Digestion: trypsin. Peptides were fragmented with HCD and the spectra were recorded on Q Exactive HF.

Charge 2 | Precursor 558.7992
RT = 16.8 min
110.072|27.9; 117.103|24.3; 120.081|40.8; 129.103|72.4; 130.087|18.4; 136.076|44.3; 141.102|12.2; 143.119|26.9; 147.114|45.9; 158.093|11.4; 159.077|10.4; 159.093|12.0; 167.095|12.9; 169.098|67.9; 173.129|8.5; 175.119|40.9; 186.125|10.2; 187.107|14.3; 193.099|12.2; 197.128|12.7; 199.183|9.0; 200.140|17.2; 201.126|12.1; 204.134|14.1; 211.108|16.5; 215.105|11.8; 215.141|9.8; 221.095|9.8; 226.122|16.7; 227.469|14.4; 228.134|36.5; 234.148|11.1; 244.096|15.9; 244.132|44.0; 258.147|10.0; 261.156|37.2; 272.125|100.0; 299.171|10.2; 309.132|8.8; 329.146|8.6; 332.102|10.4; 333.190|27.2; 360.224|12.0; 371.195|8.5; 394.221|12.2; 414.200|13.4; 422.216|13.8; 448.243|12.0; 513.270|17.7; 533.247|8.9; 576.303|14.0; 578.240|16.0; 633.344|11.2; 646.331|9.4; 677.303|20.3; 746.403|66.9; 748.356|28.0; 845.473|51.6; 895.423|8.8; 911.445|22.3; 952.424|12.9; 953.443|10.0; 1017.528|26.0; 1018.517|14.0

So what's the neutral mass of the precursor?
1115.584 Da, the result of (m/z minus 1.00728) times 2.

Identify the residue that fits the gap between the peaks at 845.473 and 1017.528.
The difference is 172.055, which corresponds to aspartate (D) with carbamidomethylation, residue mass 172.048.

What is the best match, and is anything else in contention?
VD(cam)VGIQDVSK (prob. 0.85)

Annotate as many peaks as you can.
129.103 → y1-H2O
130.087 → y1-NH3
147.114 → y1
234.148 → y2
244.132 → a2
272.125 → b2
299.171 → int(GIQ)
329.146 → int(D(cam)VG)
371.195 → b3
414.200 → int(GIQD)
448.243 → y4
576.303 → y5
746.403 → y7
845.473 → y8
1017.528 → y9

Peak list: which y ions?
y1, y2, y4, y5, y7, y8 and y9.

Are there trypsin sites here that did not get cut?
No missed sites.